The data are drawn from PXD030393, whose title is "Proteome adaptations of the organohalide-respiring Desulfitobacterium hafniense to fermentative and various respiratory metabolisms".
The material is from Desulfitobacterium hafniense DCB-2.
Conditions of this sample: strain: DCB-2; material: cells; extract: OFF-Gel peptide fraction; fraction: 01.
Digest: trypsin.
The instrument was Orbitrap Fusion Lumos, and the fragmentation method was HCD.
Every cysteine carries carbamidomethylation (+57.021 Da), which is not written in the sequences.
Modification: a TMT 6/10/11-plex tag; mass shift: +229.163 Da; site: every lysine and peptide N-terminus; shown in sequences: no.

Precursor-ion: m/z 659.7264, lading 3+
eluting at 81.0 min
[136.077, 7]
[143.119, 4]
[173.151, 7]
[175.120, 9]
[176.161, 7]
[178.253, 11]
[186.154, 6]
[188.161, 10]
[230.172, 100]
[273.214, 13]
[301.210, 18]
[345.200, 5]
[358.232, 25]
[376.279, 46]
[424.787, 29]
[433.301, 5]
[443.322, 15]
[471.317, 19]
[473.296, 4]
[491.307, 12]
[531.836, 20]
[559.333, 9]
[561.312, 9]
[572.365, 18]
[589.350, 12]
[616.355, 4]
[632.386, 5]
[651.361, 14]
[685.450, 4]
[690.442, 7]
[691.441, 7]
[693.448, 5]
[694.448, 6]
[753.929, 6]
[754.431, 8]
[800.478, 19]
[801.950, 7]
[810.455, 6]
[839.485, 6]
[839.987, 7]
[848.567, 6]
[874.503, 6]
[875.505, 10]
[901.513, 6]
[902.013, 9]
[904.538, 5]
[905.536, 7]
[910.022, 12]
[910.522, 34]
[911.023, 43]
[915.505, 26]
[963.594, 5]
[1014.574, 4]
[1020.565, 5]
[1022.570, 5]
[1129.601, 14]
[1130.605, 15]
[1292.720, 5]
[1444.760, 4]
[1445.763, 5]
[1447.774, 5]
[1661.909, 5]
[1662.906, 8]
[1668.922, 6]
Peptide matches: {"AGITIDDVDKDK": 0.99}
Formula: C78[13C]12H152N17[15N]3O28
Peaks accounted for:
intact tag	230.172
a1	273.214
b1	301.210
b2	358.232
y1	376.279
y3++	424.787
a3	443.322
b3	471.317
y2-H2O	473.296
y2	491.307
y5++	531.836
b4	572.365
y6++	589.350
b5	685.450
y9++	753.929
y9++ 13C	754.431
b6	800.478
y3	848.567
b7	915.505
y4	963.594
b8	1014.574
b9	1129.601
b9 13C	1130.605
y7	1292.720